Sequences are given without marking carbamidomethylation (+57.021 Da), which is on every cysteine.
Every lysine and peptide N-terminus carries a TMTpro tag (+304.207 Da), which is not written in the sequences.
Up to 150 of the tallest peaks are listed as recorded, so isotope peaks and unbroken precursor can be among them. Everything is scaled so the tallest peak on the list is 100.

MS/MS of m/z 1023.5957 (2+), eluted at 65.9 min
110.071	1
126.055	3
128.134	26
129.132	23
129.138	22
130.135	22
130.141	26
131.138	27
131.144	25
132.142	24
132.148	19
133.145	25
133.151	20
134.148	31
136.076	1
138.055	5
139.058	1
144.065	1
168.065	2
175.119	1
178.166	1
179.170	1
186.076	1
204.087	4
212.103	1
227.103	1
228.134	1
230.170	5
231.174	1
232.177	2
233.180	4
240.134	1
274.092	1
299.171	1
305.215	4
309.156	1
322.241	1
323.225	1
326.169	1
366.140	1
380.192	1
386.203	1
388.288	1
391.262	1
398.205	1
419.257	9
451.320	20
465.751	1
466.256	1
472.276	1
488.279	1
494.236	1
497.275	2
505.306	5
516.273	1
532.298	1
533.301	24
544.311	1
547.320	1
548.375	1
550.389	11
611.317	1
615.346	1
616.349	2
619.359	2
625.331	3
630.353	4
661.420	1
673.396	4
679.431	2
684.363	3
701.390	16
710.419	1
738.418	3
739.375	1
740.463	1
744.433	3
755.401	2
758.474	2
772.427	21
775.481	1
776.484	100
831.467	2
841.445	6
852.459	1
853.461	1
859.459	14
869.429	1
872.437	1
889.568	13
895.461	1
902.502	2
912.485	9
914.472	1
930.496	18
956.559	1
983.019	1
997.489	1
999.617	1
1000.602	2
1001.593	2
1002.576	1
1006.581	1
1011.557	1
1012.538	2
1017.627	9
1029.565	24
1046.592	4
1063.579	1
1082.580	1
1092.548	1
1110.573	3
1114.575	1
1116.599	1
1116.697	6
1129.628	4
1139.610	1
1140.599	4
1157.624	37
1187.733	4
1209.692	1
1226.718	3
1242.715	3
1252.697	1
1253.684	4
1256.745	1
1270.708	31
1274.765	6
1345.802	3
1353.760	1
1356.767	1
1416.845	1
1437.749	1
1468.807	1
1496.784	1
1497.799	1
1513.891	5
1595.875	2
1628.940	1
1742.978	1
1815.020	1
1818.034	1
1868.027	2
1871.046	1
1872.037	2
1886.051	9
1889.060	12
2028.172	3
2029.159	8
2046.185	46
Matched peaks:
451.320	y1
550.389	y2
679.431	y3
776.484	y4
889.568	y5
1017.627	y6
1116.697	y7
1187.733	y8
1274.765	y9
1345.802	y10
1416.845	y11
1513.891	y12
419.257	b1
533.301	b2
630.353	b3
701.390	b4
772.427	b5
859.459	b6
930.496	b7
1029.565	b8
1157.624	b9
1270.708	b10
1595.875	b13
661.420	y3-H2O
758.474	y4-H2O
999.617	y6-H2O
1000.602	y6-NH3
1256.745	y9-H2O
516.273	b2-NH3
684.363	b4-NH3
755.401	b5-NH3
841.445	b6-H2O
912.485	b7-H2O
1011.557	b8-H2O
1012.538	b8-NH3
1139.610	b9-H2O
1140.599	b9-NH3
1252.697	b10-H2O
1253.684	b10-NH3
391.262	a1
505.306	a2
673.396	a4
744.433	a5
831.467	a6
902.502	a7
1129.628	a9
1242.715	a10
2046.185	precursor
212.103	internal NP
227.103	internal PE
228.134	internal VQ
240.134	internal PAA
299.171	internal AVQ
326.169	internal PEV
386.203	internal SAVQ
398.205	internal PAASA
497.275	internal PAASAV
305.215	tag ion
128.134	reporter ion
129.132	reporter ion
129.138	reporter ion
130.135	reporter ion
130.141	reporter ion
131.138	reporter ion
131.144	reporter ion
132.142	reporter ion
132.148	reporter ion
133.145	reporter ion
133.151	reporter ion
134.148	reporter ion
Best match: NNPAASAVQIPEVK
Match confidence: near certain, 99%
Error: +0.1 ppm; Explained intensity: 87%; Bond coverage: 13 of 13; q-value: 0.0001; Residues the ladder does not order: none

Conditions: The analysed material came from Rattus norvegicus. Sample details: material: hippocampus; time: aged (70 weeks old at start); tmt mix: ethanol gavage and water gavage rats; fraction: 3. Proteolysis: trypsin. Instrument | Q Exactive HF.